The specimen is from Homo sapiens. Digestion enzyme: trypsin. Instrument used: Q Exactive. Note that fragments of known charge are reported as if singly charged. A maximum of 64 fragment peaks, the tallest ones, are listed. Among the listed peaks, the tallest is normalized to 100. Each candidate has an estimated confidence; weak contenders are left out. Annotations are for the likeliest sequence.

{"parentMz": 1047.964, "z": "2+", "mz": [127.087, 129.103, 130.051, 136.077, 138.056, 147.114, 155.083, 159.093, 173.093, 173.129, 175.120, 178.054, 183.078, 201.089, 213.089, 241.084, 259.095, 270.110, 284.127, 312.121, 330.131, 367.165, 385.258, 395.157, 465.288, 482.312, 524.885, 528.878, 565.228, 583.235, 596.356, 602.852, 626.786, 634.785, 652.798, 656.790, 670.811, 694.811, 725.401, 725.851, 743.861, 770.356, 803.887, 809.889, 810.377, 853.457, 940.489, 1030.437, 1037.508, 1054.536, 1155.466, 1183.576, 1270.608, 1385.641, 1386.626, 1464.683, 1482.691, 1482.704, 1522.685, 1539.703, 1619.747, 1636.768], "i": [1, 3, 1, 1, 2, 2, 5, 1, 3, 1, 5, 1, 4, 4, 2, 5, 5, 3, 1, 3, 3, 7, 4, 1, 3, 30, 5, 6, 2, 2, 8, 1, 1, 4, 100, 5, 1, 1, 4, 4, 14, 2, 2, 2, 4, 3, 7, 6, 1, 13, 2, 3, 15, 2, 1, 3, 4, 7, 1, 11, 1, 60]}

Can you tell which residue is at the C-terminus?
R, arginine.

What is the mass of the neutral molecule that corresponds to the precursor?
It comes to 2093.913 Da, via (m/z − 1.00728) × 2.

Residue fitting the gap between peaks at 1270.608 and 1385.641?
Measured gap 115.033 versus residue mass 115.027: a match to aspartate (D).

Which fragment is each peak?
PG-28 internal 127.087 | PG internal 155.083 | a2 173.093 | y1 175.120 | b2-18 183.078 | b2 201.089 | PD internal 213.089 | EE-18 internal 241.084 | EE internal 259.095 | GPD internal 270.110 | EPG internal 284.127 | b3-18 312.121 | b3 330.131 | PGPD internal 367.165 | y3 385.258 | y4-17 465.288 | y4 482.312 | PGPDSE internal 583.235 | y5 596.356 | y6 725.401 | y14^2 770.356 | y15-18^2 809.889 | y15-17^2 810.377 | y7 853.457 | y8 940.489 | y9-17 1037.508 | y9 1054.536 | y10 1183.576 | y11 1270.608 | y12 1385.641 | y13-18 1464.683 | y13 1482.691 | y14-17 1522.685 | y14 1539.703 | y15-17 1619.747 | y15 1636.768

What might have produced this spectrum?
EAEEPGPDSENSQENPPLR, 99%

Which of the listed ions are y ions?
y1, y3, y4, y5, y6, y7, y8, y9, y10, y11, y12, y13, y14 and y15.